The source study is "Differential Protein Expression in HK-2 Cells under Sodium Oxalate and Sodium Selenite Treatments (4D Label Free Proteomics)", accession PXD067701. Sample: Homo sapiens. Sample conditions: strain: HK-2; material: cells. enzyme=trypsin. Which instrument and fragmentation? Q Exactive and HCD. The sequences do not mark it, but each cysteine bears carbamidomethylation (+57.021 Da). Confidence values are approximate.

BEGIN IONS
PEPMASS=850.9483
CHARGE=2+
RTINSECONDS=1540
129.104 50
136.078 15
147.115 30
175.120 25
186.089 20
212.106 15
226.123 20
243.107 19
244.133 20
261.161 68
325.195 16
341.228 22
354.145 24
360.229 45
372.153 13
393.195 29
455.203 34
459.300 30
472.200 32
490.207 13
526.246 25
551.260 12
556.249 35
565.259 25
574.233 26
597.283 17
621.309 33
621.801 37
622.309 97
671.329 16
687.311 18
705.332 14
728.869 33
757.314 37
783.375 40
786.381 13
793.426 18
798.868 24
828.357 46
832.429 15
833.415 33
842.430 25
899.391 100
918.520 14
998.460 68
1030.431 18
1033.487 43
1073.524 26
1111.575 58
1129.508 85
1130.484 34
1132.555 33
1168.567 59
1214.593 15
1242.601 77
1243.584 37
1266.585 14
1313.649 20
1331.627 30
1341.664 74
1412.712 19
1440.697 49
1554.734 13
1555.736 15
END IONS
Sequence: DAERPVDCSVIVVNK
Probability correct: 0.99
Chemical formula: C71H121N21O25S; Monoisotopic mass: 1699.8563 Da; Share of listed intensity explained: 38%; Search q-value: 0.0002; Source protein: Nuclear receptor coactivator 5 (NCOA5, Q9HCD5); Taxon: Homo sapiens; Measured neutral mass: 1699.882 Da; Order not shown by the fragments: A2-D7
Fragment matches:
129.104 → y1-H2O+
147.115 → y1+
244.133 → y2-NH3+
261.161 → y2+
360.229 → y3+
455.203 → b4-NH3+
459.300 → y4+
472.200 → b8++
551.260 → b5-H2O+
556.249 → b10-H2O++
565.259 → b10++
621.801 → b11++
671.329 → b12++
783.375 → b7+
793.426 → y14++
842.430 → precursor-NH3++
918.520 → y8+
1030.431 → b9+
1129.508 → b10+
1214.593 → a11+
1242.601 → b11+
1341.664 → b12+